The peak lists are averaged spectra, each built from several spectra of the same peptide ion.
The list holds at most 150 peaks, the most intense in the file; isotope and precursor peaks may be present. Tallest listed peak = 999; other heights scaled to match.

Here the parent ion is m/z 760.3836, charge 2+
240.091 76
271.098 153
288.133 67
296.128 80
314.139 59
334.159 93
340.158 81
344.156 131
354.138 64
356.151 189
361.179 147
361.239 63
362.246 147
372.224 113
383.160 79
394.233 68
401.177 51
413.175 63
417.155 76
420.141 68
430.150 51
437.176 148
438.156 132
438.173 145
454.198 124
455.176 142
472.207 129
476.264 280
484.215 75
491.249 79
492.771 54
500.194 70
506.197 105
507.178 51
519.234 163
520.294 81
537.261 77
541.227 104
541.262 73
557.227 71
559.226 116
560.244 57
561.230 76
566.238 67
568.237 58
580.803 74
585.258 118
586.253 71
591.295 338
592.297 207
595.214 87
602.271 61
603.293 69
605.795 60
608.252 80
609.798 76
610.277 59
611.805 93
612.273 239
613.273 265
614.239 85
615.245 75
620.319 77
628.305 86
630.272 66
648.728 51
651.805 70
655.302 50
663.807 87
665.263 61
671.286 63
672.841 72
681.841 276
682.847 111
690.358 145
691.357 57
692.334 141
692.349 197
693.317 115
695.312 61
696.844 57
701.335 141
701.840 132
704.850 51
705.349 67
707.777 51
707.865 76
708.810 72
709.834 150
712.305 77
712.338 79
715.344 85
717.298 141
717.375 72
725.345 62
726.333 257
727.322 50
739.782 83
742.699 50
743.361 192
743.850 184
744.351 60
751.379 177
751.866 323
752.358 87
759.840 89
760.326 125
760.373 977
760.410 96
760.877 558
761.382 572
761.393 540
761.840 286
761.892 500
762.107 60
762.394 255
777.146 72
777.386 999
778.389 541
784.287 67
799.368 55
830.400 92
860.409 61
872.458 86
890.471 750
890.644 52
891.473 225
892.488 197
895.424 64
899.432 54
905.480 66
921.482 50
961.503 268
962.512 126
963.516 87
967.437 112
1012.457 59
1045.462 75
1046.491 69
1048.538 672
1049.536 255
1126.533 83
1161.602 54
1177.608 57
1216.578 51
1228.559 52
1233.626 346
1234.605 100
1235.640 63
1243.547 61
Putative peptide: TGQGQSAISVDDTLK
Probability correct: 99%
Mods: none
Theoretical neutral mass: 1518.7526 Da
Explained intensity: 54%
Backbone bonds with an ion: 11 of 14
Peak assignments: int. QGQ 314.139, b4+ 344.156, y3+ 361.239, int. QGQS 401.177, int. SVDD 417.155, b5-H2O+ 454.198, b5-NH3+ 455.176, b5+ 472.207, y4+ 476.264, b6-H2O+ 541.227, b6+ 559.226, y5+ 591.295, y5+ 13C 592.297, b7-H2O+ 612.273, b7+ 630.272, y13-NH3++ 672.841, y6+ 690.358, y6+ 13C 691.357, y14-NH3++ 701.335, y14-NH3++ 13C 701.840, y14++ 709.834, b8-H2O+ 725.345, b8-NH3+ 726.333, b8+ 743.361, precursor-H2O++ 751.379, precursor-NH3++ 751.866, precursor-NH3++ 13C 752.358, precursor++ 760.373, precursor++ 13C 760.877, precursor++ 13C2 761.382, precursor++ 13C3 761.892, y7+ 777.386, y7+ 13C 778.389, b9+ 830.400, y8-H2O+ 872.458, y8+ 890.471, y8+ 13C 891.473, y8+ 13C2 892.488, y9+ 961.503, y9+ 13C 962.512, y9+ 13C2 963.516, y10+ 1048.538, y10+ 13C 1049.536, y12-NH3+ 1216.578, y12+ 1233.626, b13-NH3+ 1243.547

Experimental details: The sample was sourced from Zea mays. Ion dissociation was performed by CID.